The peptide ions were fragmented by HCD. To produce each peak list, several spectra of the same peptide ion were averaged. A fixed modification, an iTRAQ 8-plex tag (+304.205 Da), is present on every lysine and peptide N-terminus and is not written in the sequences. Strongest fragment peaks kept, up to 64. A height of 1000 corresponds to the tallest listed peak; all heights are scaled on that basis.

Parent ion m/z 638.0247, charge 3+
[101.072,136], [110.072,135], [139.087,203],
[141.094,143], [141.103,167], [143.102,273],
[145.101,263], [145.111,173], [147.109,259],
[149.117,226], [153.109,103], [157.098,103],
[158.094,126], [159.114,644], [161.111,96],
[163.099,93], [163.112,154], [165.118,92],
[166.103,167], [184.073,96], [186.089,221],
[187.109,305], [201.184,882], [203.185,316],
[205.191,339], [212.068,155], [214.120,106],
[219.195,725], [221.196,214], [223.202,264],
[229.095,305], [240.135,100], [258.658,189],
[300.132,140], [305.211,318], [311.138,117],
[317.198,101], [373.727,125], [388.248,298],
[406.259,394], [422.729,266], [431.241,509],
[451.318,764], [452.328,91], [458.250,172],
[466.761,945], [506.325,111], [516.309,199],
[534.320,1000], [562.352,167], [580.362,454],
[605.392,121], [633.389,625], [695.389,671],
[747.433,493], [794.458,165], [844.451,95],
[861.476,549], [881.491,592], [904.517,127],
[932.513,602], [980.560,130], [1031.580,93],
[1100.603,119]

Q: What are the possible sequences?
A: TQVNNAVSVDEK, secure

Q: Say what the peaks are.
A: 451.318 -> y1 | 580.362 -> y2 | 695.389 -> y3 | 794.458 -> y4 | 881.491 -> y5 | 980.560 -> y6 | 406.259 -> b1 | 534.320 -> b2 | 633.389 -> b3 | 747.433 -> b4 | 861.476 -> b5 | 932.513 -> b6 | 1031.580 -> b7 | 562.352 -> y2-H2O | 516.309 -> b2-H2O | 844.451 -> b5-NH3 | 1100.603 -> b8-H2O | 506.325 -> a2 | 605.392 -> a3 | 904.517 -> a6 | 158.094 -> internal NA-CO | 159.114 -> internal VS-CO | 186.089 -> internal NA | 187.109 -> internal VS | 214.120 -> internal VN | 229.095 -> internal NN | 300.132 -> internal NNA | 101.072 -> immonium Q | 305.211 -> cleaved tag | 452.328 -> y1 iso1

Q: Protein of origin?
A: PTS system mannose-specific EIIAB component (manX, P69797), residues 275 to 286.

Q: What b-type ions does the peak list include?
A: b1, b2, b3, b4, b5, b6 and b7.

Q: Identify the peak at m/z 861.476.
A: The m/z 861.476 peak is b5, meaning the first 5 residues (TQVNN), charge 1+.

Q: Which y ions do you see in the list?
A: y1, y2, y3, y4, y5 and y6.